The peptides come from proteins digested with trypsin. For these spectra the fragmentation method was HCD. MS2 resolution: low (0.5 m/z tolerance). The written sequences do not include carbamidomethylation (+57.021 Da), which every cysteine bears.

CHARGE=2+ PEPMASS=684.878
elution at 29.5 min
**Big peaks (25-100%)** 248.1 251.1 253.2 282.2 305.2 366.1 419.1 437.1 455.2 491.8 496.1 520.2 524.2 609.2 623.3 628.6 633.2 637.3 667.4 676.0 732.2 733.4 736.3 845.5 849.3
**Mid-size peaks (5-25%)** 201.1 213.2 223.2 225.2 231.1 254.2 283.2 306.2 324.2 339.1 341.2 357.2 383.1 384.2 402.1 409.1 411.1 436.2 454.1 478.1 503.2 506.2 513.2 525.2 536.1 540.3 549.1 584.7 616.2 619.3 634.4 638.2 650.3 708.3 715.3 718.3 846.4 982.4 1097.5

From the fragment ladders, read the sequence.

The precursor ion at m/z 684.878 carries charge 2+, so its neutral mass is 1367.741 Da.

y series, read from the C-terminus, beginning at water plus a proton (19.018):
y2 248.1: +229.1 = a gap that fits D + N, or K/Q + T (order open)
y3 305.2: +57.1 = G
y4 419.1: +113.9 = N
y5 520.2: +101.1 = T
y6 633.2: +113.0 = L/I
y7 732.2: +99.0 = V
y8 845.5: +113.3 = L/I
y9 982.4: +136.9 = H
y10 1097.5: +115.1 = D
Remainder from the last y ion to MH+: 271.2 = a gap that fits D + R (order open)

b series, reading in from the N-terminus, initial value a proton (1.007):
b2 201.1: +200.1 = a gap that fits A + E, or L/I + S, or T + V (order open)
b 524.2: +323.1 = a gap that fits C(+57.02) + Y, or H + W (order open)
b 637.3: +113.1 = L/I
b 736.3: +99.0 = V
b 849.3: +113.0 = L/I

Between the cleavages of b 201.1 and y 1097.5, by the precursor mass: 71.2 = A

These singly charged ions give only part of the sequence: [gap 200.1]ADHLVLTNG[gap 229.1]. L stands for leucine or isoleucine, which have the same mass.

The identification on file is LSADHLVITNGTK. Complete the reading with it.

LS weighs 200.116, for the gap of 200.1.
TK weighs 229.143, for the gap of 229.1.
Whole peptide: calculated 1367.741 Da, measured 1367.741.

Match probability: 99%
Marked peaks:
y2 248.1
y3 305.2
y4 419.1
y5 520.2
y6 633.2
y7 732.2
y8 845.5
y9 982.4
y9 2+ 491.8
y10 1097.5
y12 2+ 628.6
b2 201.1
b5 524.2
b6 637.3
b7 736.3
b8 849.3
y4-NH3 402.1
y5-NH3 503.2
y6-NH3 616.2
y7-NH3 715.3
b5-H2O 506.2
b7-H2O 718.3
b6-H2O or y12-H2O 2+ 619.3
precursor-H2O 2+ 676.0
b5 M+1 525.2
y6 M+1 634.4
b6 M+1 638.2
y7 M+1 733.4
y8 M+1 846.4